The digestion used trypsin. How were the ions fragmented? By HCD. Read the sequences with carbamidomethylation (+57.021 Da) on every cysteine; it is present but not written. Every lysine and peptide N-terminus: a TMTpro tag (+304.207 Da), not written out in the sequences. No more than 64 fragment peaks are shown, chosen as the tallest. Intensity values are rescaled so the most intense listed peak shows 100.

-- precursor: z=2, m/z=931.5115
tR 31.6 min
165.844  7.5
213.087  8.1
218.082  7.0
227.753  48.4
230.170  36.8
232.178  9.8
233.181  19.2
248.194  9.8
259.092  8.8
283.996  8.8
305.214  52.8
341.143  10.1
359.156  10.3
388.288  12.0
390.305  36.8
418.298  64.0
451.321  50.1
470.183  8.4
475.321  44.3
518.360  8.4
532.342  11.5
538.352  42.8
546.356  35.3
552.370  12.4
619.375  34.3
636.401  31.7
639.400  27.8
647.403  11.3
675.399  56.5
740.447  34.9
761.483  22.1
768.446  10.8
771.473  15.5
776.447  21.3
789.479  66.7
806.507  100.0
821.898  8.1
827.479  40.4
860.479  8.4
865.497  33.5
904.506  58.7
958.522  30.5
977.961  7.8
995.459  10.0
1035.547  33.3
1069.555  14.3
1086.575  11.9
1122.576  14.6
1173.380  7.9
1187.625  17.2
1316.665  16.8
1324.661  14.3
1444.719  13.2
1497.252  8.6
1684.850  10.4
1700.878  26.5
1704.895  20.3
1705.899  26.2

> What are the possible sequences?
LQETQMSTTSK (near certain)

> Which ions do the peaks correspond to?
intact tag (305.214); internal QET-H2O (341.143); internal QET (359.156); a1+ (390.305); b1+ (418.298); y1+ (451.321); a2+ (518.360); y2+ (538.352); b2+ (546.356); y3+ (639.400); a3+ (647.403); b3+ (675.399); y4+ (740.447); b4+ (776.447); y5+ (827.479); b5+ (904.506); y6+ (958.522); b6+ (1035.547); y7-NH3+ (1069.555); y7+ (1086.575); b7+ (1122.576); y8+ (1187.625); y9+ (1316.665); b9+ (1324.661); y10+ (1444.719)

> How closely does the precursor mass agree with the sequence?
The m/z calculates to 931.5129, so the error is -1.5 ppm.